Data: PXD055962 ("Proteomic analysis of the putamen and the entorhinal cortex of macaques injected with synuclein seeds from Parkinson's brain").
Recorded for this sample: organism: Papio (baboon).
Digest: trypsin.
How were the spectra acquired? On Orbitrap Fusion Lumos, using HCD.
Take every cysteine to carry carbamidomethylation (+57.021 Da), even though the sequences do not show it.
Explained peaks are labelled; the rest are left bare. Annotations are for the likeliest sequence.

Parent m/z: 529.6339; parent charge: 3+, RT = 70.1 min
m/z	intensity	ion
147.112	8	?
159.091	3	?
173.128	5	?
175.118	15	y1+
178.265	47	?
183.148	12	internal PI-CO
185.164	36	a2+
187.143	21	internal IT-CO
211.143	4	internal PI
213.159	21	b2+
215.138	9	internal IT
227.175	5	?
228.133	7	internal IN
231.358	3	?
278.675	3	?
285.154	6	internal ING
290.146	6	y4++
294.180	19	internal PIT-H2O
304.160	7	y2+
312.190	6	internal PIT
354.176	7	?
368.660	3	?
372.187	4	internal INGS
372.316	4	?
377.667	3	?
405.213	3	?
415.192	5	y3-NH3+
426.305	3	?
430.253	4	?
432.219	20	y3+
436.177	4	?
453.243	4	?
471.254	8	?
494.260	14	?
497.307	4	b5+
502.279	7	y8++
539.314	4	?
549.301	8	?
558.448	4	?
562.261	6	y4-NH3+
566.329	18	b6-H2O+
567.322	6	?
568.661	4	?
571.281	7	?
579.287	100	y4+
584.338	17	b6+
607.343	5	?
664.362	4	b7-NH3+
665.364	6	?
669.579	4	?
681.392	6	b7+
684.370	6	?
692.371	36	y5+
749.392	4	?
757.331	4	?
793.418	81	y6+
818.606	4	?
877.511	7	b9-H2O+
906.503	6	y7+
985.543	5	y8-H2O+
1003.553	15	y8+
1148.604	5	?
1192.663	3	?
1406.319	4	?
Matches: {"LVINGSPITIFQER": 0.99}
PTMs: none; Monoisotopic mass: 1585.8828 Da; Error: -1.8 ppm; Order not shown by the fragments: L1-V2, I3-G5